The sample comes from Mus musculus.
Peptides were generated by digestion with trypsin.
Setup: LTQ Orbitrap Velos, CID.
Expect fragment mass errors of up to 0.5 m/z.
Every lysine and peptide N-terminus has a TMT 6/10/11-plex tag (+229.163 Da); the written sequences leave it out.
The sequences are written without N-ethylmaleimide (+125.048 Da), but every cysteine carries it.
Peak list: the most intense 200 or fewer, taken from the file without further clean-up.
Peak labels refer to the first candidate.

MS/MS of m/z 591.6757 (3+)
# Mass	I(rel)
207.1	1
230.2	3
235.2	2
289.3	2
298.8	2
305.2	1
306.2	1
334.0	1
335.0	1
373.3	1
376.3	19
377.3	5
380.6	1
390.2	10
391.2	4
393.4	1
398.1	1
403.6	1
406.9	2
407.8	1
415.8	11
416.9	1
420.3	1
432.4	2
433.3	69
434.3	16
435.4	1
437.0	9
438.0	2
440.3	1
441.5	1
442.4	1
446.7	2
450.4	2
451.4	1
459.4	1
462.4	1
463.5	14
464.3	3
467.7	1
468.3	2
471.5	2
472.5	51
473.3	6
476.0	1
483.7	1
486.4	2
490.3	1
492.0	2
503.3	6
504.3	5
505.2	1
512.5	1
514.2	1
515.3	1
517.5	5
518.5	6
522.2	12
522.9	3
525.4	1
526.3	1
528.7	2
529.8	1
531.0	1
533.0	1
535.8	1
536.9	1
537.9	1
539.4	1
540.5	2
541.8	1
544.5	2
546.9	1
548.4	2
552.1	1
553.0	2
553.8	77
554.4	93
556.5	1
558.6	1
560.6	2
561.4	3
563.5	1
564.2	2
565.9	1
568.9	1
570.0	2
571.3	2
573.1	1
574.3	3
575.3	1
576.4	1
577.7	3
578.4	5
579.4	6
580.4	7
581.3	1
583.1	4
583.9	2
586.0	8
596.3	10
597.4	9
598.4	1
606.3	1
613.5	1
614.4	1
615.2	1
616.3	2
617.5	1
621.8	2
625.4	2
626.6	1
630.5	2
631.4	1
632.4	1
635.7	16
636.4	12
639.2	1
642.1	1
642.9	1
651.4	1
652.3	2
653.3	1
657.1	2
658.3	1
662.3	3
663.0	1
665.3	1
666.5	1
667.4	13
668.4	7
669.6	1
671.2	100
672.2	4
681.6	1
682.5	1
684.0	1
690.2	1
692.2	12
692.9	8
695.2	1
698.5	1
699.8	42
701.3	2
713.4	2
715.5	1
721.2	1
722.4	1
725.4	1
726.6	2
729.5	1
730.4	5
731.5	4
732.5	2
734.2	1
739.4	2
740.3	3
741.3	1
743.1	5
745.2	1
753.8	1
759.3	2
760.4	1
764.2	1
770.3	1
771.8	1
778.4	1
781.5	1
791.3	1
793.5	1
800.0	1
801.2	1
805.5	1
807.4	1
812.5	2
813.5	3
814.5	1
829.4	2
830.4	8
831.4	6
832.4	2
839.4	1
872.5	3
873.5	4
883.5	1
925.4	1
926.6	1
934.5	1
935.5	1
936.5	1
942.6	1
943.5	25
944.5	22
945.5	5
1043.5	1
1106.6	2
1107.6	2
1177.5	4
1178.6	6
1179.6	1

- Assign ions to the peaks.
  y(1) at 376.3 | y(1) isotope at 377.3 | a(2) at 390.2 | y(5)^2+ at 415.8 | y(2) at 433.3 | y(2) isotope at 434.3 | b(6)^2+ at 437.0 | b(7)-H2O^2+ at 463.5 | b(7)^2+ at 472.5 | a(3) at 503.3 | b(8)^2+ at 553.8 | y(3) at 596.3 | y(4) at 667.4 | y(4) isotope at 668.4 | b(10)^2+ at 671.2 | b(11)^2+ at 699.8 | b(5) at 759.3 | b(5) isotope at 760.4 | y(5) at 830.4 | b(6) at 872.5 | b(7) at 943.5

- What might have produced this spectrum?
  GMLLDLAYAYGK (0.99)

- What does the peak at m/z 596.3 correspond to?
  Assignment for m/z 596.3: y(3), i.e. the last 3 residues (YGK), charge 1+.

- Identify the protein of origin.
  FAST kinase domain-containing protein 4 (Tbrg4, Q91YM4), residues 291 to 302.

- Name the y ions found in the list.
  y1, y2, y3, y4 and y5.

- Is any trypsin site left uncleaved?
  The peptide contains none.